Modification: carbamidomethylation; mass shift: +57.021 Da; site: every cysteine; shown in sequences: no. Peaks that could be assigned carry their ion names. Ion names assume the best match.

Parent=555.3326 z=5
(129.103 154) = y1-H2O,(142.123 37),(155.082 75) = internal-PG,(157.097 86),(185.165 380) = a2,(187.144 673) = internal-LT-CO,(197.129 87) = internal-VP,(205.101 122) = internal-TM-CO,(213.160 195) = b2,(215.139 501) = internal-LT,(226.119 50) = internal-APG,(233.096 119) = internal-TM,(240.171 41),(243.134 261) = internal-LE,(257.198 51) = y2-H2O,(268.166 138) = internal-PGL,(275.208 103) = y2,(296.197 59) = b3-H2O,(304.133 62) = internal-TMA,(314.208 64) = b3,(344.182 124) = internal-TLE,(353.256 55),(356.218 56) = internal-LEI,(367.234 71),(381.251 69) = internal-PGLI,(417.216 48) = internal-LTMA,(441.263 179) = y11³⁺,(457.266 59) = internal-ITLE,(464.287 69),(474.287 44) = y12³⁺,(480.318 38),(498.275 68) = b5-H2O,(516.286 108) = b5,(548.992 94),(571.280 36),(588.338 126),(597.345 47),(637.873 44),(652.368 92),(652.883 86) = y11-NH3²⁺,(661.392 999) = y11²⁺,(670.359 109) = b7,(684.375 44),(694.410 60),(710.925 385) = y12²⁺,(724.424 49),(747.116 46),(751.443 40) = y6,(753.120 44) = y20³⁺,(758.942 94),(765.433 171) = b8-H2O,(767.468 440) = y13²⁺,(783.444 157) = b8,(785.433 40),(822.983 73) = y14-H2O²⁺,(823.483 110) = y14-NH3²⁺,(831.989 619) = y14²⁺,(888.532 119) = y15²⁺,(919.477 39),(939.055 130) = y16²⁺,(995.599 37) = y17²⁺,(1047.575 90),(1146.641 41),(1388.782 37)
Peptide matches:
1. VLTMAPGLITLEIVPFRVAAYNKKK, probability 99%
Modified residues: none
Monoisotopic mass: 2771.6136 Da
Mass error: +4.7 ppm
Matched intensity: 84%
Bond coverage: 13 of 24
Protein: Bifunctional 3'-phosphoadenosine 5'-phosphosulfate synthase 1 (PAPSS1, O43252)
Position in protein: 545-569
Organism: Homo sapiens
Neutral mass: 2771.627 Da

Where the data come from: This one is from Homo sapiens. Peptides were generated by digestion with trypsin. The technique used to fragment the peptides was HCD.